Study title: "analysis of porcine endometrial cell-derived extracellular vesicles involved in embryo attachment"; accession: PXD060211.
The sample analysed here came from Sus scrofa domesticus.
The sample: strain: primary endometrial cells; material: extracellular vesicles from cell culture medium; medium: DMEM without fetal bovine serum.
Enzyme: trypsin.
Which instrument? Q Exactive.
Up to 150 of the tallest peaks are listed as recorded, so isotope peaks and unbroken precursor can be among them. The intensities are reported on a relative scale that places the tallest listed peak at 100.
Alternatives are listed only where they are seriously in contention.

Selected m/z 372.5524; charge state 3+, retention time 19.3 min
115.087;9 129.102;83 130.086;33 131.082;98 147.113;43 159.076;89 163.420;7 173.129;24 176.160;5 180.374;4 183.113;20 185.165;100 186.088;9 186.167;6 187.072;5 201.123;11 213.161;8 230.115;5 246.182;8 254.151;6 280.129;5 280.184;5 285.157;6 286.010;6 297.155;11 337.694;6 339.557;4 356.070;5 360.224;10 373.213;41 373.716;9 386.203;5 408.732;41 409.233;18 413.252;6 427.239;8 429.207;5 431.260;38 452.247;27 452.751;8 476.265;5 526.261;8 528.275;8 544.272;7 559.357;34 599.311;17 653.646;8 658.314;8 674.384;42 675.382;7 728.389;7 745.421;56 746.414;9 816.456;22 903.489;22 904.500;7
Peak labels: 147.113 y1, 246.182 y2, 360.224 y3, 431.260 y4, 559.357 y5, 280.184 y5++, 674.384 y6, 337.694 y6++, 745.421 y7, 816.456 y8, 408.732 y8++, 903.489 y9, 452.247 y9++, 213.161 b2, 129.102 y1-H2O, 130.086 y1-NH3, 413.252 y4-H2O, 728.389 y7-NH3, 476.265 b10-H2O++, 185.165 a2, 131.082 int(SA-CO), 159.076 int(SA), 173.129 int(LS-CO), 183.113 int(LS-H2O), 186.088 int(AN), 187.072 int(AD), 201.123 int(LS), 230.115 int(SAA), 285.157 int(ANV), 386.203 int(AADK), 429.207 int(DKAN), 186.167 a2 M+1, 409.233 y8++ M+1, 452.751 y9++ M+1, 675.382 y6 M+1, 904.500 y9 M+1
Sequence: VLSAADKANVK (almost certain, 99%)
PTMs: none | Elemental formula: C48H86N14O16 | Calculated mass: 1114.6346 Da | Precursor mass error: +0.7 ppm | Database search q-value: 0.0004 | Observed mass: 1114.635 Da